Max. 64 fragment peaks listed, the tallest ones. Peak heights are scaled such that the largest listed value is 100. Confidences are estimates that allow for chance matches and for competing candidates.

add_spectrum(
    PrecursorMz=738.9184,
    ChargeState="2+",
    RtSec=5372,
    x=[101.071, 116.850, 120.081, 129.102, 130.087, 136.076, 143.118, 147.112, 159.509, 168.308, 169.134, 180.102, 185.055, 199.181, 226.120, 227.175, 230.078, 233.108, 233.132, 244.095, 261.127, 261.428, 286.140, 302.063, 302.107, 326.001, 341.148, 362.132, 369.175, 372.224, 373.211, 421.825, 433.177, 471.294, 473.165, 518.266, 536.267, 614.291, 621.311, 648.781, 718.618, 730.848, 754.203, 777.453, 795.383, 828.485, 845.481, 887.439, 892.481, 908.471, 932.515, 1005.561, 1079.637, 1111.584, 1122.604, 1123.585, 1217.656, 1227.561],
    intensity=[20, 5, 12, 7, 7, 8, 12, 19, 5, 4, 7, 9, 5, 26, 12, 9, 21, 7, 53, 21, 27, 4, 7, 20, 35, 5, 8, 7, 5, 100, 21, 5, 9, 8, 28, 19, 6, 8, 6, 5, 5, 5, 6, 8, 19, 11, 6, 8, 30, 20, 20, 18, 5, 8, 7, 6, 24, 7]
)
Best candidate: LLQTLLSATYPEK (high, 99%)
Modified residues: none
Theoretical neutral mass: 1475.8235 Da
Cleavages seen: 7 of 12
Source protein: Pantothenate kinase (coaA, A0A3S6QLW3)
Species: Liquorilactobacillus hordei
Residues the ladder does not order: T4-L5, S7-T9, P11-E12
Assigned peaks: 147.112 y1 | 373.211 y3 | 536.267 y4 | 795.383 y7 | 908.471 y8 | 1122.604 y10 | 227.175 b2 | 129.102 y1-H2O | 130.087 y1-NH3 | 199.181 a2 | 101.071 immonium Q | 136.076 immonium Y
Likely interfering peptide: M(+15.99)IDGISFQVVPQK (2+), giving 261.127 b2 | 372.224 y3 | 433.177 b4 | 471.294 y4 | 845.481 y7 | 932.515 y8 | 1217.656 y11

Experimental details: Sample conditions: organism: Liquorilactobacillus hordei; strain: TMW 1.1822; material: whole culture cells; treatment: none (single culture); time: 10 hour; medium: water kefir medium. Enzyme: trypsin. Fragmentation was carried out by HCD, with Q Exactive HF as the instrument.